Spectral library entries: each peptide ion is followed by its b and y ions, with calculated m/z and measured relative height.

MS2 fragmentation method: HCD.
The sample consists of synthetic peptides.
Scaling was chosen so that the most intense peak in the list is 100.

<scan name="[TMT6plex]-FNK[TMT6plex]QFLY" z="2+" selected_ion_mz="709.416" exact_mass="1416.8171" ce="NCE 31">
<m_z>182.0812 295.1652 377.2386 488.8026 491.2816 562.3369 618.8789 848.5394 927.5501 976.5980 1041.5930 1123.6664</m_z>
<rel_int>3 2 11 43 6 97 100 4 7 5 15 3</rel_int>
<label>"y1" "y2" "b1" "b4(2+)" "b2" "b5(2+)" "b6(2+)" "b3" "y5" "b4" "y6" "b5"</label>
</scan>

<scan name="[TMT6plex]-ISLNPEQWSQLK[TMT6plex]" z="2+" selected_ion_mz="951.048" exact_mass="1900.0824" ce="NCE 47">
<m_z>343.2543 376.2757 430.2863 489.3598 543.3704 617.4184 657.4133 704.4504 754.4661 883.5087 890.5297 1011.5672 1244.6836</m_z>
<rel_int>69 44 100 24 28 8 44 14 2 8 6 2 1</rel_int>
<label>"b1" "y1" "b2" "y2" "b3" "y3" "b4" "y4" "b5" "b6" "y5" "b7" "y8"</label>
</scan>

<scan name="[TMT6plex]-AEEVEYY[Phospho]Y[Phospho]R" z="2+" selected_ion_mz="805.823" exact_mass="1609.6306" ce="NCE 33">
<m_z>175.1190 301.2073 418.1486 430.2499 559.2925 658.3609 661.1783 787.4035 824.2416 950.4669 953.2842 1052.3527 1181.3951 1193.4965 1310.4377 1436.5261</m_z>
<rel_int>54 55 17 64 72 62 12 100 59 44 7 27 15 25 15 17</rel_int>
<label>"y1" "b1" "y2" "b2" "b3" "b4" "y3" "b5" "y4" "b6" "y5" "y6" "y7" "b7" "y8" "b8"</label>
</scan>

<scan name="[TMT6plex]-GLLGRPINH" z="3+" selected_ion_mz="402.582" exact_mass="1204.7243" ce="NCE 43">
<m_z>156.0768 240.6319 270.1197 287.1917 363.7448 383.2037 400.2757 412.2712 468.8132 480.2565 513.3598 525.8347 570.3813 693.3791 806.4631 823.5352</m_z>
<rel_int>100 2 12 49 19 2 82 10 3 4 36 2 26 4 3 4</rel_int>
<label>"y1" "y4(2+)" "y2" "b1" "b5(2+)" "y3" "b2" "b6(2+)" "b7(2+)" "y4" "b3" "b8(2+)" "b4" "y6" "y7" "b6"</label>
</scan>

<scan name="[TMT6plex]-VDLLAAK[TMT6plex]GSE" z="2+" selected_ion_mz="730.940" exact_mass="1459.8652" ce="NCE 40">
<m_z>329.2386 444.2656 557.3496 585.3865 613.8973 649.3718 657.4133 670.4337 720.4089 741.4708 791.4460 812.5079 904.5301 1017.6142 1132.6411</m_z>
<rel_int>22 100 41 8 4 19 4 35 19 31 22 14 9 9 7</rel_int>
<label>"b1" "b2" "b3" "b7(2+)" "b8(2+)" "y4" "b9(2+)" "b4" "y5" "b5" "y6" "b6" "y7" "y8" "y9"</label>
</scan>

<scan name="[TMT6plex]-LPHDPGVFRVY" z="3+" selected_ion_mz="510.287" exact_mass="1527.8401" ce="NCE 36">
<m_z>182.0812 289.1866 343.2543 346.7001 419.2345 423.7372 437.2507 440.3070 577.3660 584.3191 674.3904 683.3875 692.3929 740.4090 837.4617 952.4887</m_z>
<rel_int>2 27 69 41 10 3 3 36 10 17 6 11 17 46 100 2</rel_int>
<label>"y1" "b3(2+)" "b1" "b4(2+)" "y7(2+)" "b6(2+)" "y3" "b2" "b3" "y4" "b10(2+)" "y5" "b4" "y6" "y7" "y8"</label>
</scan>

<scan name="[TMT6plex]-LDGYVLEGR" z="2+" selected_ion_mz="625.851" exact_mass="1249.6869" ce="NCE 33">
<m_z>175.1190 232.1404 343.2543 361.1830 458.2812 474.2671 515.3027 573.3355 678.3660 736.3988 777.4344 793.4203 890.5185 908.4472 1019.5611 1076.5825</m_z>
<rel_int>22 100 20 4 56 5 6 3 35 2 48 60 28 21 36 9</rel_int>
<label>"y1" "y2" "b1" "y3" "b2" "y4" "b3" "y5" "b4" "y6" "b5" "y7" "b6" "y8" "b7" "b8"</label>
</scan>

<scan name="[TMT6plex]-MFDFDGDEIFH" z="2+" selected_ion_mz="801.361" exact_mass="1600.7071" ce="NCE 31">
<m_z>156.0768 303.1452 361.2107 416.2292 508.2791 545.2719 623.3060 717.3203 770.3745 832.3472 885.4014 942.4229 979.4156 1057.4498 1186.4924 1241.5110 1299.5764 1446.6449</m_z>
<rel_int>100 58 8 6 6 5 26 6 9 1 24 4 3 25 50 1 29 16</rel_int>
<label>"y1" "y2" "b1" "y3" "b2" "y4" "b3" "y6" "b4" "y7" "b5" "b6" "y8" "b7" "b8" "y10" "b9" "b10"</label>
</scan>

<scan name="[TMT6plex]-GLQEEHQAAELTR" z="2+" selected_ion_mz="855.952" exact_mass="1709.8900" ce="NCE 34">
<m_z>175.1190 287.1917 389.2507 400.2757 526.2722 528.3343 561.7907 597.3093 657.3769 660.3675 661.8306 718.3726 786.4195 788.4261 923.4784 925.4850 1051.5370 1311.6288 1322.6538</m_z>
<rel_int>40 41 38 25 45 38 50 45 45 35 100 26 58 29 32 62 25 25 24</rel_int>
<label>"y1" "b1" "y3" "b2" "b7(2+)" "b3" "b8(2+)" "b9(2+)" "b4" "y6" "b10(2+)" "b11(2+)" "b5" "y7" "b6" "y8" "b7" "y11" "b10"</label>
</scan>

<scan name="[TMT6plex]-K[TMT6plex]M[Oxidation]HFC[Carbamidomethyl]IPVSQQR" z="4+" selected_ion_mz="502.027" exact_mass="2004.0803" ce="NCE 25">
<m_z>175.1190 259.6377 291.1790 303.1775 340.2018 357.6983 393.5453 414.2403 431.2361 436.2648 463.5909 496.6138 509.7990 518.2681 589.8144 617.3365 646.3564 714.3893 744.4170 827.4734 987.5040</m_z>
<rel_int>2 2 1 2 5 44 61 2 31 15 4 3 10 39 48 15 53 100 2 3 2</rel_int>
<label>"y1" "y4(2+)" "b3(3+)" "y2" "b4(3+)" "y6(2+)" "b5(3+)" "y7(2+)" "y3" "b3(2+)" "b7(3+)" "b8(3+)" "b4(2+)" "y4" "b5(2+)" "y5" "b6(2+)" "y6" "b8(2+)" "y7" "y8"</label>
</scan>